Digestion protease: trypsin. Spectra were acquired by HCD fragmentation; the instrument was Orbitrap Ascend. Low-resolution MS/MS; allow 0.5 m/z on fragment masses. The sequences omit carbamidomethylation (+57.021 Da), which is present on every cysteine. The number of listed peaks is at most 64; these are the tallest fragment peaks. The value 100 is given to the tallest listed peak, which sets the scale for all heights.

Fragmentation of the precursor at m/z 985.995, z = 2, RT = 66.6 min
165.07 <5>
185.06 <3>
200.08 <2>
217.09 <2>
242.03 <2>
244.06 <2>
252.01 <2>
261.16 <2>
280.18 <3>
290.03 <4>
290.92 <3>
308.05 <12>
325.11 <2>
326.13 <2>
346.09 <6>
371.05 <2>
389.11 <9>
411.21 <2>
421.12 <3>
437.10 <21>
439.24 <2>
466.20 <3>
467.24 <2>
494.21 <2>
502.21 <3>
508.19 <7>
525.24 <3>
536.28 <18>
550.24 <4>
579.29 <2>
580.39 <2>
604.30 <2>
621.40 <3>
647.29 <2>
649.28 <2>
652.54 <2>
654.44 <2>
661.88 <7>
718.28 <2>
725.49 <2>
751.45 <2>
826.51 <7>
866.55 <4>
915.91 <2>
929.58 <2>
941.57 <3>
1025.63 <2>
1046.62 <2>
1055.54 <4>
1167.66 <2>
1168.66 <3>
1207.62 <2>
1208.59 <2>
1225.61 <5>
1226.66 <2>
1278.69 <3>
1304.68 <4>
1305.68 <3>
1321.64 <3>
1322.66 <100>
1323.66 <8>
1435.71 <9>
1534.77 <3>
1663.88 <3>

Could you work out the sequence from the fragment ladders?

A neutral mass of 1969.975 Da follows from the precursor at m/z 985.995 with charge 2+.

y-ion ladder, read starting at the C-terminus, from H2O plus a proton (19.018):
y 185.06: +166.04 = an unresolved gap
y 411.21: +226.15 = possibly E + P, or L/I + L/I
y 525.24: +114.03 = N
y 654.44: +129.20 = E
y 725.49: +71.05 = A
y 826.51: +101.02 = T
y 941.57: +115.06 = D
y 1055.54: +113.97 = N
y 1168.66: +113.12 = L/I
y 1225.61: +56.95 = G
y 1322.66: +97.05 = P
y 1435.71: +113.05 = L/I
y 1534.77: +99.06 = V
y 1663.88: +129.11 = E
MH+ minus the last y ion: 307.10 = possibly C(+57.02) + F, or C(+57.02) + M(+15.99)

b series, reading in from the N-terminus, initial value a proton (1.007):
b2 308.05: +307.04 = possibly C(+57.02) + F, or C(+57.02) + M(+15.99)
b3 437.10: +129.05 = E
b4 536.28: +99.18 = V
b5 649.28: +113.00 = L/I

Reading, N- to C-terminus: [307.04]EVLPGLNDTAEN[226.15][166.04] (unresolved stretches are given as masses). Leu and Ile weigh the same, so both are written L.

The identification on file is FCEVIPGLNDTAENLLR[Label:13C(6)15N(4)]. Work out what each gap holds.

FC[Carbamidomethyl] weighs 307.099, for the gap of 307.04.
LL weighs 226.168, for the gap of 226.15.
R[Label:13C(6)15N(4)] weighs 166.109, for the gap of 166.04.
Total: 1969.981 Da calculated, 1969.975 Da from the precursor.

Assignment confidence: 99%
Assigned peaks: [(185.06, "y1+"), (290.03, "b2-H2O+"), (308.05, "b2+"), (411.21, "y3+"), (437.10, "b3+"), (525.24, "y4+"), (536.28, "b4+"), (604.30, "y11-H2O++"), (621.40, "a5+"), (649.28, "b5+"), (654.44, "y5+"), (661.88, "y12++"), (718.28, "a6+"), (725.49, "y6+"), (826.51, "y7+"), (941.57, "y8+"), (1055.54, "y9+"), (1168.66, "y10+"), (1207.62, "y11-H2O+"), (1225.61, "y11+"), (1226.66, "y11+ iso1"), (1304.68, "y12-H2O+"), (1322.66, "y12+"), (1323.66, "y12+ iso1"), (1435.71, "y13+"), (1534.77, "y14+"), (1663.88, "y15+")]